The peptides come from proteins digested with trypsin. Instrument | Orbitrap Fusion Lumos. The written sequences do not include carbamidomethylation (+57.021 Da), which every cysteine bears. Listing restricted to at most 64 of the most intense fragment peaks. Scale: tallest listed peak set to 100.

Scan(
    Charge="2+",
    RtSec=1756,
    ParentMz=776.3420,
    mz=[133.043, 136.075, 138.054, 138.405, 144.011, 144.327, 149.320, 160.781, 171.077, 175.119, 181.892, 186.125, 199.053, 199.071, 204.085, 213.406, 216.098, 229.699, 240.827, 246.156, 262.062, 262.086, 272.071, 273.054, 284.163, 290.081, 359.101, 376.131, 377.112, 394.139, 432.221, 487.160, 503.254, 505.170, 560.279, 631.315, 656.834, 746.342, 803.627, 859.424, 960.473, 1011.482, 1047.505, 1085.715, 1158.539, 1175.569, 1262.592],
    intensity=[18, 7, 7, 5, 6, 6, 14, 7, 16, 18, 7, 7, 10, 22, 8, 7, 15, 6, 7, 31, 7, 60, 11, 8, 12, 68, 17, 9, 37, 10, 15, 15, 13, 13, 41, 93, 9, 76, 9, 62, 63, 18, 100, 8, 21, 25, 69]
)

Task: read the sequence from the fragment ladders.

A precursor at m/z 776.3420 with charge 2+ means a neutral mass of 1550.669 Da.

The y series goes from the C-terminus, and its starting value is water plus a proton (19.018):
y1 175.119: +156.101 = R
y2 246.156: +71.037 = A
y? 432.221: +186.065 = tentatively W, or A + D, or E + G, order unknown
y? 503.254: +71.033 = A
y? 560.279: +57.025 = G
y? 631.315: +71.036 = A
y? 746.342: +115.027 = D
y? 859.424: +113.082 = L/I
y? 960.473: +101.049 = T
y? 1047.505: +87.032 = S
y? 1175.569: +128.064 = Q
y? 1262.592: +87.023 = S
From the last y ion up to MH+: 289.08 = tentatively C(+57.02) + E, order unknown

b-ion series, N-terminus onward, starting at 1.007 (a proton):
b2 290.081: +289.074 = tentatively C(+57.02) + E, order unknown
b3 377.112: +87.031 = S
b4 505.170: +128.058 = Q

So far the sequence reads {289.074}SQSTLDAGA{186.065}AR, with masses in place of the unread parts. Any L could be I.

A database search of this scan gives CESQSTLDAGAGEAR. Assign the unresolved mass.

289.074 Da is C[Carbamidomethyl]E, whose residues add up to 289.073.
186.065 Da is GE, whose residues add up to 186.064.
The whole peptide comes to 1550.663 Da, against 1550.669 measured.

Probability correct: 99%
Fragment annotation:
* 133.043 = a1+
* 175.119 = y1+
* 216.098 = internal-SQ
* 246.156 = y2+
* 262.086 = a2+
* 272.071 = b2-H2O+
* 290.081 = b2+
* 359.101 = b3-H2O+
* 377.112 = b3+
* 432.221 = y4+
* 487.160 = b4-H2O+
* 503.254 = y5+
* 505.170 = b4+
* 560.279 = y6+
* 631.315 = y7+
* 746.342 = y8+
* 859.424 = y9+
* 960.473 = y10+
* 1047.505 = y11+
* 1158.539 = y12-NH3+
* 1175.569 = y12+
* 1262.592 = y13+